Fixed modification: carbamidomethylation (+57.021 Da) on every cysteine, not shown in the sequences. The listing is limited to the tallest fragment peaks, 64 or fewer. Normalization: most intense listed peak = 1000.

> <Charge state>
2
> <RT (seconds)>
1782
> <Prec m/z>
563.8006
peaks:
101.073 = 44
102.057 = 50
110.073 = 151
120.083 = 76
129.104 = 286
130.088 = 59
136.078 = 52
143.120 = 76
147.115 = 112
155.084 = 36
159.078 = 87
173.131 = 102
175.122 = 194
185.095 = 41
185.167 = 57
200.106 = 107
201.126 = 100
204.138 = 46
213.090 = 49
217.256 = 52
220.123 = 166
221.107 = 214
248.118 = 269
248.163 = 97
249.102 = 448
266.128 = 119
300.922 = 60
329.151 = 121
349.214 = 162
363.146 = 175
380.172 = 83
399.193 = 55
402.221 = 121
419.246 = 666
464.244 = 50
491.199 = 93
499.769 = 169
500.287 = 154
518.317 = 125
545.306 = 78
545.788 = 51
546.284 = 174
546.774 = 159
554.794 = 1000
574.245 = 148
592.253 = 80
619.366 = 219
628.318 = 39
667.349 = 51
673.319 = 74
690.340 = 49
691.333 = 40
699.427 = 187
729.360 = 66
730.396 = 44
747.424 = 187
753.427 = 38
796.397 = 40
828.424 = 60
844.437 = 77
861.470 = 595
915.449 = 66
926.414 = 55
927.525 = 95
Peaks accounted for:
- y1, 175.122
- y3, 419.246
- y4, 518.317
- y5, 619.366
- y6, 747.424
- y7, 861.470
- y8++, 499.769
- b2, 266.128
- b3, 380.172
- y3-NH3, 402.221
- y6-NH3, 730.396
- y7-NH3, 844.437
- b2-H2O, 248.118
- b2-NH3, 249.102
- b3-NH3, 363.146
- b5-NH3, 592.253
- b6-H2O, 690.340
- a1, 101.073
- parent-H2O++, 554.794
- TV-CO internal, 173.131
- TV internal, 201.126
- imm H, 110.073
- imm F, 120.083
Peptide: QHNQTVPFR (0.99)
Modifications: none
Elemental formula: C49H75N17O14
Precursor mass error: +16.6 ppm
Protein: Lipoteichoic acid synthase (ltaSB, A0A1D2LX46)
Protein positions: 558-566
Organism: Brochothrix thermosphacta
Residues whose order the peaks leave open: P7-F8

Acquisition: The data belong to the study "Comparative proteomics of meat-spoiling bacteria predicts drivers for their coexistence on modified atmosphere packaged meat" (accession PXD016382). Sample conditions: material: bacterial cells; medium: meat simulation medium; time: exponential growth phase. Cleaved with trypsin. Acquired on Q Exactive HF-X with HCD.